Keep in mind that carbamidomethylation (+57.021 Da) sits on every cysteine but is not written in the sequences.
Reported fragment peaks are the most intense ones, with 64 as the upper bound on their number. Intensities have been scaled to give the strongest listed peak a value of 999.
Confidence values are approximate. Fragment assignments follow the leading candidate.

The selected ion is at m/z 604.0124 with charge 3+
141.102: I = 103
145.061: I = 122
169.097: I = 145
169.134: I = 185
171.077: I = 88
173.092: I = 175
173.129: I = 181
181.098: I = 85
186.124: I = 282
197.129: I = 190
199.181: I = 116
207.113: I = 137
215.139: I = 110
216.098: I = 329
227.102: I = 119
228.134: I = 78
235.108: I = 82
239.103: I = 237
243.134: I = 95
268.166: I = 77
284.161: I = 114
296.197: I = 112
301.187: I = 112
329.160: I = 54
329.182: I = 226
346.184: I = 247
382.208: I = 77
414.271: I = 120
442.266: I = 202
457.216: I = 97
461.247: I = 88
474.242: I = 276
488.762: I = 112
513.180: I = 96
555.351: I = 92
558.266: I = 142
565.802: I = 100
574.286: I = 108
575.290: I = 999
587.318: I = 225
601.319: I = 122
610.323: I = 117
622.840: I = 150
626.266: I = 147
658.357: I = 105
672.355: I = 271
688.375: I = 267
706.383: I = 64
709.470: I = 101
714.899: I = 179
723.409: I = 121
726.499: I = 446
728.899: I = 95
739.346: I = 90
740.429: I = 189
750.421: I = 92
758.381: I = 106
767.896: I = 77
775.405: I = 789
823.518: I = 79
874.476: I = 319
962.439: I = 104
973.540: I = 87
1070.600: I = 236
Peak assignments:
346.184 y3
474.242 y4
575.290 y5
688.375 y6
775.405 y7
874.476 y8
973.540 y9
1070.600 y10
145.061 b2
216.098 b3
329.182 b4
442.266 b5
555.351 b6
740.429 b8
329.160 y3-NH3
457.216 y4-NH3
558.266 y5-NH3
758.381 y7-NH3
723.409 b8-NH3
301.187 a4
414.271 a5
141.102 internal-AP-CO
169.097 internal-AP
169.134 internal-PV-CO
197.129 internal-PV
215.139 internal-IT
228.134 internal-LN
268.166 internal-APV
296.197 internal-PVV
382.208 internal-NAPV
Rank 1: SGALLLNAPVVSITQGRN (prob. 0.99)
Elemental formula: C78H136N24O25
Calculated monoisotopic mass: 1809.0108 Da
Precursor error: +2.5 ppm
Intensity explained: 57%
Protein's organism: Mus musculus
Precursor neutral mass: 1809.015 Da

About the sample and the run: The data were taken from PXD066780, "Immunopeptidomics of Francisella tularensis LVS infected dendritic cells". No digest: the peptides were measured without adding a protease. MS/MS acquired on Q Exactive.